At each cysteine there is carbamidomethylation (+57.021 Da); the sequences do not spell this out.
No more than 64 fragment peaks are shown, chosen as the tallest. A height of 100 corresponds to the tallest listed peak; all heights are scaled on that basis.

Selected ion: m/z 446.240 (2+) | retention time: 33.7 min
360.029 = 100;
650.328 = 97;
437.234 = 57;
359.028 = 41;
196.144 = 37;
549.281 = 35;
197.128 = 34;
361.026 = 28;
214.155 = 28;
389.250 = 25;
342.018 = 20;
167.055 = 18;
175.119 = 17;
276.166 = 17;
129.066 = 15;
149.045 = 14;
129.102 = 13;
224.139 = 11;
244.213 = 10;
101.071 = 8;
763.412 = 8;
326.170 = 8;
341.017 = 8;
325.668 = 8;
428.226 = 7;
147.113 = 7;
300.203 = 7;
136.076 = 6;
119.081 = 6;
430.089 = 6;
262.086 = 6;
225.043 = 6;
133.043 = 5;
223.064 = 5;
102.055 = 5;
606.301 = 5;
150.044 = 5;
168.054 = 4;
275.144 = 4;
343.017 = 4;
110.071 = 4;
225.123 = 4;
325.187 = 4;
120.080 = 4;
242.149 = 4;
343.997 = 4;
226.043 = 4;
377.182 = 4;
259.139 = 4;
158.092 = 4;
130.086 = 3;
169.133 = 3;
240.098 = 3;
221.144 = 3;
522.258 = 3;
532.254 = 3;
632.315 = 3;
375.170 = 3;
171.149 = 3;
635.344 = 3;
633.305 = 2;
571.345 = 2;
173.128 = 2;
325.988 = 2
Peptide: QITCLTR (99%)
Chemical formula: C36H66N12O12S
Share of listed intensity explained: 44%
Bond coverage: 6 of 6
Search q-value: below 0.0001
Ion assignments: 101.07 a1 | 133.04 C(cam) immonium | 158.09 y1-NH3 | 175.12 y1 | 214.16 a2 | 224.14 b2-H2O | 225.12 b2-NH3 | 242.15 b2 | 259.14 y2-NH3 | 262.09 internal TC | 275.14 y4^2 | 276.17 y2 | 325.19 b3-H2O | 325.67 y5^2 | 326.17 b3-NH3 | 375.17 internal ITC | 389.25 y3 | 437.23 p-H2O^2 | 532.25 y4-NH3 | 549.28 y4 | 632.32 y5-H2O | 633.31 y5-NH3 | 650.33 y5 | 763.41 y6

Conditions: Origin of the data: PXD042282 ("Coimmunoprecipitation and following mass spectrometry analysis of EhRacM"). The sample was taken from Entamoeba histolytica HM-1:IMSS. Experimental condition: strain: HM-1:IMSS; material: trophozoites; genotype: HA-EhRacM overexpression; treatment: DSP crosslinking; medium: BIS medium; extract: anti-HA co-immunoprecipitation eluate. The protein sample was treated with trypsin for digestion. Data were collected on Orbitrap Fusion Lumos.